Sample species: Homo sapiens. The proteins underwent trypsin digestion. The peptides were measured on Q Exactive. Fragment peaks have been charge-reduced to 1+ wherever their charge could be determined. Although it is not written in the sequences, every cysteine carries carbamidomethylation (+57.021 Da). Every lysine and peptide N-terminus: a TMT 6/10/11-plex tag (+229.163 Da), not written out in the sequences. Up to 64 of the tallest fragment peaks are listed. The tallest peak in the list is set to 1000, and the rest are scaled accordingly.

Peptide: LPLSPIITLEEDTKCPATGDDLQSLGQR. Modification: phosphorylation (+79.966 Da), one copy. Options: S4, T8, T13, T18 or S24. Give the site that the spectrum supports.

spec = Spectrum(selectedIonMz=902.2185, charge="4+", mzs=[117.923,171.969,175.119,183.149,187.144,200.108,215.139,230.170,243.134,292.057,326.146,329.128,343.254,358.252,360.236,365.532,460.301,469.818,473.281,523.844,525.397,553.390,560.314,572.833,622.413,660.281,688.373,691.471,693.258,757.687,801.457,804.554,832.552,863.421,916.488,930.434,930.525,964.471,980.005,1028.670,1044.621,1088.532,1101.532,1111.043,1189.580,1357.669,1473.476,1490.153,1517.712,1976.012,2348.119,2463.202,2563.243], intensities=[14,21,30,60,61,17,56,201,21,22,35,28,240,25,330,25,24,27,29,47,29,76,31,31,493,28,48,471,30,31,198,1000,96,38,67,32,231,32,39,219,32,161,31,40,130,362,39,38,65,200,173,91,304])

Modification site S4, peptide LPLS[+79.9663]PIITLEEDTKCPATGDDLQSLGQR. Agreement with b6 at 930.525 and y21 at 2563.243 is found for S4 but not for T8. Ion(s) b6 at 930.525, y16 at 1976.012 and y21 at 2563.243: match for S4, no match for T13. Placement on S4 fits b6 at 930.525, y13 at 1357.669 and y21 at 2563.243; placement on T18 does not.

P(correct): 99%
Marked peaks:
622.413  b4-H3PO4
1357.669  y13
2563.243  y21
343.254  b1
930.525  b6
230.170  tag ion
1976.012  y16
801.457  y7
1088.532  y10
1189.580  y11
832.552  b6-H3PO4
553.390  b3
916.488  y8
1517.712  y14
187.144  internal IT-CO
215.139  internal IT
688.373  y6
560.314  y5
1101.532  y18-H2O(2+)
175.119  y1
525.397  a3
473.281  y4
329.128  internal CPA
243.134  internal LE